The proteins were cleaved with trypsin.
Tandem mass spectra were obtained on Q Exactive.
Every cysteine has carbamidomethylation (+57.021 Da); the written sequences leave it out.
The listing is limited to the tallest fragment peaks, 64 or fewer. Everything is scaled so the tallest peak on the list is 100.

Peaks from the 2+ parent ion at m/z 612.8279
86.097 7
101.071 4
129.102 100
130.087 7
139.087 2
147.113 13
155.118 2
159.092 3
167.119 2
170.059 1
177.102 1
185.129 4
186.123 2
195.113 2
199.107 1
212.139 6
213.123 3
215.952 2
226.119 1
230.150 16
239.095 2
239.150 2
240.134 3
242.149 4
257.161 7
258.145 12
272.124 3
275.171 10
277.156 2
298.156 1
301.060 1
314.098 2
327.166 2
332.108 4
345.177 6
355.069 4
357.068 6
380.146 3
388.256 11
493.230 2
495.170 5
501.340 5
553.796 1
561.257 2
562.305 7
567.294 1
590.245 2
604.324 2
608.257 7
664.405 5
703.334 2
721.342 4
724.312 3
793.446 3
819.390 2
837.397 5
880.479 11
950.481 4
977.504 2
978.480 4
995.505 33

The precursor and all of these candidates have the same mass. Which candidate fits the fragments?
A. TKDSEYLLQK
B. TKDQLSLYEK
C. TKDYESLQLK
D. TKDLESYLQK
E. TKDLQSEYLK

A, TKDSEYLLQK. The number of matched b and y ions is 15 for A, 6 for B, 10 for C, 10 for D and 6 for E.

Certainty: 99%
Labelled peaks: immonium L/I at 86.097 | immonium Q at 101.071 | y1-H2O at 129.102 | y1-NH3 at 130.087 | y1 at 147.113 | b2-H2O at 212.139 | b2-NH3 at 213.123 | b2 at 230.150 | int(LQ) at 242.149 | y2-H2O at 257.161 | y2-NH3 at 258.145 | b5-H2O^2 at 272.124 | y2 at 275.171 | int(YL) at 277.156 | int(DSE-H2O) at 314.098 | b3-H2O at 327.166 | int(DSE) at 332.108 | b3 at 345.177 | int(SEY) at 380.146 | y3 at 388.256 | int(SEYL) at 493.230 | int(DSEY) at 495.170 | y4 at 501.340 | y9-NH3^2 at 553.796 | b5 at 561.257 | y9^2 at 562.305 | y5 at 664.405 | b6 at 724.312 | y6 at 793.446 | b7-H2O at 819.390 | b7 at 837.397 | y7 at 880.479 | b8 at 950.481 | y8-H2O at 977.504 | y8-NH3 at 978.480 | y8 at 995.505